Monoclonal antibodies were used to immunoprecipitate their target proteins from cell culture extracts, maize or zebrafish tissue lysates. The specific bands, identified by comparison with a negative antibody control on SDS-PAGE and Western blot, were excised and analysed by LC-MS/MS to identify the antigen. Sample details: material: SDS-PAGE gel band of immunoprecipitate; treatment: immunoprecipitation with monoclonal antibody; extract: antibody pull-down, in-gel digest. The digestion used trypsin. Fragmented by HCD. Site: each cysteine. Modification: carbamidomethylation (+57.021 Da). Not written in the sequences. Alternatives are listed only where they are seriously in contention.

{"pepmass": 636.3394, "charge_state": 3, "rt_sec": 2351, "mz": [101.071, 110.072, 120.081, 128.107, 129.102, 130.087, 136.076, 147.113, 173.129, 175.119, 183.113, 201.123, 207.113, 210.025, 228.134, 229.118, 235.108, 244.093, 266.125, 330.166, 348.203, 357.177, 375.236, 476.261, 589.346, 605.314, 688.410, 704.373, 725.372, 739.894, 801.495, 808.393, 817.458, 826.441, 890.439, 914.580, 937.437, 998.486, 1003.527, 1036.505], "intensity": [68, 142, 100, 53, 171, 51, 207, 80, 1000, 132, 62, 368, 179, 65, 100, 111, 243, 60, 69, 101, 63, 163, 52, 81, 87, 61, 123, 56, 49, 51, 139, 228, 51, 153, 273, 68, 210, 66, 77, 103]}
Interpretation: TVEVPIHQLPASM(+15.99)NNLK
Confidence: 0.90
Modified residues: oxidation on M13 | Monoisotopic mass: 1905.9982 Da | Error: -1.0 ppm | Protein: Transmembrane protein with metallophosphoesterase domain (TMPPE, Q6ZT21) | Residues: 192-208 | Organism: Homo sapiens | Order not fixed by the main ion series: T1-V2, P5-Q8, P10-L16
Peaks accounted for: 101.071 Q immonium, 110.072 H immonium, 129.102 y1-H2O, 130.087 y1-NH3, 147.113 y1, 173.129 a2, 183.113 b2-H2O, 201.123 b2, 330.166 b3, 348.203 int PIH, 476.261 int PIHQ, 589.346 int PIHQL, 739.894 y13++, 826.441 y8-CH4SO, 890.439 y8, 1003.527 y9